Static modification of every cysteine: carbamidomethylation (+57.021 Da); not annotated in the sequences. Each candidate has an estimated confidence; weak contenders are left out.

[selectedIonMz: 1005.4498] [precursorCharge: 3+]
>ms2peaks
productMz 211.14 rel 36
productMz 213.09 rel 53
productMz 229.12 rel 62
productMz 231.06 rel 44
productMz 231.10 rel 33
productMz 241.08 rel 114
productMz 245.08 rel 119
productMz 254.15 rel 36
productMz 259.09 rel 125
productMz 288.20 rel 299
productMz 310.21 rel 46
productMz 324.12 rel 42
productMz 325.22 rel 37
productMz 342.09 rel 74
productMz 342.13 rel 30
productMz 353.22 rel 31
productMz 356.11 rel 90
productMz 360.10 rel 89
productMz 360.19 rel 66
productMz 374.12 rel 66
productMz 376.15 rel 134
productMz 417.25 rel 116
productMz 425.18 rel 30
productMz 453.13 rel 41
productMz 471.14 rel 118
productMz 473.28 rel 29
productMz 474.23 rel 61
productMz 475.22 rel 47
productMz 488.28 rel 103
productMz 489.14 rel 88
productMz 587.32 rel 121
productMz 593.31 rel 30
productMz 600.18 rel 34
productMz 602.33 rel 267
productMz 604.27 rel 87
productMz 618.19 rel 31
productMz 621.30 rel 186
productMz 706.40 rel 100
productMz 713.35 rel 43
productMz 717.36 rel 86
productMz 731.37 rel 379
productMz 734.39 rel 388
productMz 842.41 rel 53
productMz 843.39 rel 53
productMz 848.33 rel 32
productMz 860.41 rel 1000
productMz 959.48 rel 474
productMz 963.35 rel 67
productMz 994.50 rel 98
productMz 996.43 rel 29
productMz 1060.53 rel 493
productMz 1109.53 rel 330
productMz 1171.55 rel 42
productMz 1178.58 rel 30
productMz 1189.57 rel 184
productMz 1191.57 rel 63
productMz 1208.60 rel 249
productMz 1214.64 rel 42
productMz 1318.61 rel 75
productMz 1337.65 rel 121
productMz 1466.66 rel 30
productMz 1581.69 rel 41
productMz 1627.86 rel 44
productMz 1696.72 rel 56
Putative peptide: IPVYNFPYDVEEDDEETVEENAELR
Confidence in the match: 99%
Other candidates: nothing close
PTMs: none | Calculated monoisotopic mass: 3013.3353 Da | Precursor mass error: -2.6 ppm | Intensity explained: 88% | Bonds covered: 19 of 24 | Observed mass: 3013.328 Da
Peak labels: y7 = 860.41, y9 = 1060.53, y8 = 959.48, b6 = 734.39, y6 = 731.37, b9 = 1109.53, y2 = 288.20, y5 = 602.33, b10 = 1208.60, internal-PVYNF = 621.30, y10 = 1189.57, internal-PYD = 376.15, internal-EE = 259.09, b5 = 587.32, b11 = 1337.65, internal-ED = 245.08, y3 = 417.25, internal-EE-18 = 241.08, y4 = 488.28, a6 = 706.40, b8 = 994.50, internal-EED-18 = 356.11, internal-EDD = 360.10, internal-EEDD = 489.14, b6-17 = 717.36, y11 = 1318.61, internal-EDD-18 = 342.09, internal-EED = 374.12, internal-PVY = 360.19, b10-17 = 1191.57, internal-VE = 229.12, internal-PVYN = 474.23, b14 = 1696.72, y7-18 = 842.41, y7-17 = 843.39, internal-ET-18 = 213.09, b3 = 310.21, internal-DD = 231.06, y6-18 = 713.35, b2 = 211.14, internal-ET = 231.10, internal-YNF = 425.18, b4 = 473.28

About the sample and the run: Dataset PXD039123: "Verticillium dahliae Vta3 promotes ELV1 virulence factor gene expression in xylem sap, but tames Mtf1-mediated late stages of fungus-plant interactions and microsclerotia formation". This sample is of Verticillium dahliae JR2 origin. Sample details: strain: JR2; material: mycelium; medium: potato dextrose medium; time: 5 days growth; extract: GFP-Trap pull-down eluate. Cleaved with trypsin. Data acquired on Q Exactive HF. Fragments with a clear isotope pattern were recalculated as singly charged ions.